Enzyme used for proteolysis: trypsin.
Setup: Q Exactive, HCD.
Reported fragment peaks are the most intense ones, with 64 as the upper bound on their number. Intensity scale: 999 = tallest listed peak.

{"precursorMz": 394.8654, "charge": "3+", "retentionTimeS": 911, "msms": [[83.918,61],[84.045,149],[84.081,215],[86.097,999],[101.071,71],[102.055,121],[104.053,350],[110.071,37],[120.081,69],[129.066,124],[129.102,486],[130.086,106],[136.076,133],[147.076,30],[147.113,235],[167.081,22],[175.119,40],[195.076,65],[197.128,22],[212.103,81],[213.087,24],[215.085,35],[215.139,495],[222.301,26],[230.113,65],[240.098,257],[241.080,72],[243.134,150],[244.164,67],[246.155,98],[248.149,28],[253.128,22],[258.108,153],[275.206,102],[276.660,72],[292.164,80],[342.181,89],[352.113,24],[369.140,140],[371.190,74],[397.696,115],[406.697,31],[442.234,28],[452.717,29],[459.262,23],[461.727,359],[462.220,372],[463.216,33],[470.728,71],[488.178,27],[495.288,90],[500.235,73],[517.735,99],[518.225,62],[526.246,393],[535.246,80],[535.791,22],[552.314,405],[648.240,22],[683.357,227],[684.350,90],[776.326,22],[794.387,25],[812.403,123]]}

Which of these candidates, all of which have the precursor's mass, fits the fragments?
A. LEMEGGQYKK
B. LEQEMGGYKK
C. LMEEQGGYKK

B fits best. The matched b and y ions number 5 for A, 15 for B and 7 for C.

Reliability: 99%
Matched peaks:
- 84.045: imm. E-H2O
- 84.081: imm. K-NH3
- 86.097: imm. L/I
- 101.071: imm. Q
- 102.055: imm. E
- 104.053: imm. M
- 129.102: y1-H2O
- 130.086: y1-NH3
- 136.076: imm. Y
- 147.113: y1
- 215.139: a2
- 230.113: EQ-CO internal
- 240.098: EQ-H2O internal
- 243.134: b2
- 248.149: y4++
- 258.108: EQ internal
- 275.206: y2
- 276.660: y5++
- 292.164: YK internal
- 342.181: y6++
- 371.190: b3
- 397.696: y7-H2O++
- 406.697: y7++
- 461.727: y8-H2O++
- 462.220: y8-NH3++
- 470.728: y8++
- 495.288: y4
- 500.235: b4
- 526.246: y9-H2O++
- 535.246: y9++
- 552.314: y5
- 683.357: y6
- 794.387: y7-H2O
- 812.403: y7